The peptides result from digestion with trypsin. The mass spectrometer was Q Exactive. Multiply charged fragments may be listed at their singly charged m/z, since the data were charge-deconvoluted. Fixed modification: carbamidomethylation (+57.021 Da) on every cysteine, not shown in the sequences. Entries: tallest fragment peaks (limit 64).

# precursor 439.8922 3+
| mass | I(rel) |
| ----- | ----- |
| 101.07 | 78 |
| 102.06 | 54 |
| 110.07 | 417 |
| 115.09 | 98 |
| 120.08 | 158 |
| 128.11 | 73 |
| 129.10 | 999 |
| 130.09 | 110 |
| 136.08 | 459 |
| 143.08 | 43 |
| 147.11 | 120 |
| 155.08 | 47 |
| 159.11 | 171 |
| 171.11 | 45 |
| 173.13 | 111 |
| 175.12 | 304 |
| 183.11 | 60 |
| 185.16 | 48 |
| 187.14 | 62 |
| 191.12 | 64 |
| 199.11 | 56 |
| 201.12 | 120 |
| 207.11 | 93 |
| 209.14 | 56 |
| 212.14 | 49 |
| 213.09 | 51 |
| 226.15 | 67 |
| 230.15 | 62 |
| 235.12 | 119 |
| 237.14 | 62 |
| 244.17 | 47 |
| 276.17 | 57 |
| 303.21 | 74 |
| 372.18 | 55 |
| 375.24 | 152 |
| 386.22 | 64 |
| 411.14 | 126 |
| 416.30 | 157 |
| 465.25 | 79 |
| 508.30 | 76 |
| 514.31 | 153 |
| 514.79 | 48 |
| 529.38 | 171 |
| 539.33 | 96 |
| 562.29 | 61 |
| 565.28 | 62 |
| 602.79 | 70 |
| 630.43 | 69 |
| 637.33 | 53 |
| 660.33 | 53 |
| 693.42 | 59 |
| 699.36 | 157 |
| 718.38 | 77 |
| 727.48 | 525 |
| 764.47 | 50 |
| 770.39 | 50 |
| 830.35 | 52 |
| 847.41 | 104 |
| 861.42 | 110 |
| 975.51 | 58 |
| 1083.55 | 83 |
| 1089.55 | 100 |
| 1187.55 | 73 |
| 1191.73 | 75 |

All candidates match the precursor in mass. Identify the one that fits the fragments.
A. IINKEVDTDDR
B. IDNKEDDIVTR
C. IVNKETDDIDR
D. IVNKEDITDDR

B fits best. Matched b and y ions by option: 2 for A, 9 for B, 2 for C and 3 for D.

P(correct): 99%
Peak annotations:
| m/z | ion |
|---|---|
| 102.06 | immonium E |
| 175.12 | y1 |
| 201.12 | a2 |
| 276.17 | y2 |
| 375.24 | y3 |
| 602.79 | y10++ |
| 718.38 | y6 |
| 830.35 | b7 |
| 847.41 | y7 |
| 975.51 | y8 |
| 1089.55 | y9 |
| 1187.55 | y10-NH3 |